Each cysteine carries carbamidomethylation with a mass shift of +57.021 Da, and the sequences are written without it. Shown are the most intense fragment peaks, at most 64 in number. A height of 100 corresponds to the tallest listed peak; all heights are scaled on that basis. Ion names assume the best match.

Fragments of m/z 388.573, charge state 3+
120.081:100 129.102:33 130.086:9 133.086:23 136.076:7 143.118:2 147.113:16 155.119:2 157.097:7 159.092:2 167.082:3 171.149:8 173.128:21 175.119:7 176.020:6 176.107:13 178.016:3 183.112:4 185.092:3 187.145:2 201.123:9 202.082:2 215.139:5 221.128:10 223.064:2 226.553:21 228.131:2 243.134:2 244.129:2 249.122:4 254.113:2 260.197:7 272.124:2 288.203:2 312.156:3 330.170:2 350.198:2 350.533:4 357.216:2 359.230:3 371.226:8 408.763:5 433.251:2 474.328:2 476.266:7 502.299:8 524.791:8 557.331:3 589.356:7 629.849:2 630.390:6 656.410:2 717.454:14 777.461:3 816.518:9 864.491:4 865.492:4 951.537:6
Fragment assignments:
F immonium 120.081
y(1)-18 129.102
y(1)-17 130.086
y(1) 147.113
internal TV-28 173.128
internal TV-18 183.112
y(3)^2+ 187.145
internal TV 201.123
internal TL 215.139
a(2) 221.128
internal KN[Deamidated] 244.129
b(2) 249.122
y(2) 260.197
y(6)^2+ 359.230
y(7)^2+ 408.763
y(4) 474.328
y(5) 589.356
y(6) 717.454
y(7) 816.518
Candidate: FTVVKN[Deamidated]TLLK - 0.99
Modified residues: deamidation on N6
Calculated monoisotopic mass: 1162.6962 Da
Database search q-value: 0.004
Protein: Large ribosomal subunit protein uL10 (rplJ, A0ABX5QU46)
Position in protein: 54-63
Observed mass: 1162.697 Da
Order taken from the database: F1-T2

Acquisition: Sample origin: Fervidobacterium changbaicum. Proteins were proteolysed with trypsin. Recorded on Orbitrap Exploris 480.